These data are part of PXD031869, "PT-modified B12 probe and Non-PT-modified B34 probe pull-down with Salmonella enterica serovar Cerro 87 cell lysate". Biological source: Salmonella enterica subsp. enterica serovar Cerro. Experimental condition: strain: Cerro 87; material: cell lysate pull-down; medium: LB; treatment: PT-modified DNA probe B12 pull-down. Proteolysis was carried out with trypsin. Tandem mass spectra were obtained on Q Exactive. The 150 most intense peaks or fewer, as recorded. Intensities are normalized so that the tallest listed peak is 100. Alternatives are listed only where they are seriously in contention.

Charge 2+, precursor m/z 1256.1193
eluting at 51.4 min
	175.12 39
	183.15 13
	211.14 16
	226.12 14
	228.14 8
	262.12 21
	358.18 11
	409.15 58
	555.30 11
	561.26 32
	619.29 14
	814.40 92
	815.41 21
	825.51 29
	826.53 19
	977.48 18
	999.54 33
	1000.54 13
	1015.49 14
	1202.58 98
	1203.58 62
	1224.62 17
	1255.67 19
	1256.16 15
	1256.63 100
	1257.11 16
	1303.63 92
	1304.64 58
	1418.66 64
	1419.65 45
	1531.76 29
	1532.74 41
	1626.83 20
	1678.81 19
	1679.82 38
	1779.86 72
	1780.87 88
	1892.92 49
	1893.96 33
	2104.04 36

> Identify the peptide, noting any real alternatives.
FNM[+15.9949]PIITFIDTPGAYPGVGAEER
Match probability: 99%
Other candidates: none close

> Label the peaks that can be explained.
175.12 [y1 +R], 561.26 [y5], 814.40 [y8 +PGV], 1202.58 [y12], 1303.63 [y13 +T], 1418.66 [y14 +D], 1678.81 [y16 +FI], 1779.86 [y17 +T], 1892.92 [y18 +I], 262.12 [b2 +FN], 409.15 [b3 +M[+15.9949]], 619.29 [b5 +PI], 555.30 [b5-CH4SO], 1679.82 [b15-H2O], 183.15 [int PI-CO], 211.14 [int PI], 226.12 [int PGA], 228.14 [int VGA], 358.18 [int M[+15.9949]PI], 815.41 [y8 M+1], 1203.58 [y12 M+1], 1304.64 [y13 M+1], 1419.65 [y14 M+1], 1780.87 [y17 M+1]

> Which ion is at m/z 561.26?
m/z 561.26 is identified as y5, representing the last 5 residues (GAEER), charge 1+.

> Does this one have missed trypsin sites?
The peptide contains none.